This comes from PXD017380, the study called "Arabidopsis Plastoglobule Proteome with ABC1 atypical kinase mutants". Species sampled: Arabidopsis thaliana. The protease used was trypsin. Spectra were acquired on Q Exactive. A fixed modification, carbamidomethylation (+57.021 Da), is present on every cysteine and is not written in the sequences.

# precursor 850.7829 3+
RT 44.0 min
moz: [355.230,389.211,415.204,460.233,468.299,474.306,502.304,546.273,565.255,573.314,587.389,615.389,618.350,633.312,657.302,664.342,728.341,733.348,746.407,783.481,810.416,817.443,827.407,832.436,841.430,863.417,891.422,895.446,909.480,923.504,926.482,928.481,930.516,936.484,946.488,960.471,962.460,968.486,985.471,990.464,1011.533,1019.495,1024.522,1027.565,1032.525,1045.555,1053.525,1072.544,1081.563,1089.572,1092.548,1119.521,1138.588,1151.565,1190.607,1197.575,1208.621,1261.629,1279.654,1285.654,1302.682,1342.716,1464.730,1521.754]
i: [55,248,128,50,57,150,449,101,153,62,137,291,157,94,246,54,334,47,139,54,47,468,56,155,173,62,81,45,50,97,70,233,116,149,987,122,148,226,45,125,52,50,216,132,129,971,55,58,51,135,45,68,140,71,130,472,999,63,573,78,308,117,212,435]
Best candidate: FAIGLLPAM(+15.99)VGGQAYVEAQDGLSVK
Match probability: 0.99
Theoretical neutral mass: 2549.3200 Da; Matched intensity: 60%; Neutral mass: 2549.327 Da; Order taken from the database: F1-G4, P7-A8, G12-Q13, D20-K25
Peaks accounted for:
618.350: y6
746.407: y7
817.443: y8
946.488: y9
1045.555: y10
1208.621: y11
1279.654: y12
1464.730: y14
1521.754: y15
968.486: y19^2
1081.563: y21^2
502.304: b5
615.389: b6
783.481: b8
930.516: b9
1342.716: b14
928.481: y9-H2O
1190.607: y11-H2O
1261.629: y12-H2O
936.484: y19-CH4SO^2
474.306: a5
587.389: a6
415.204: internal PAM(+15.99)V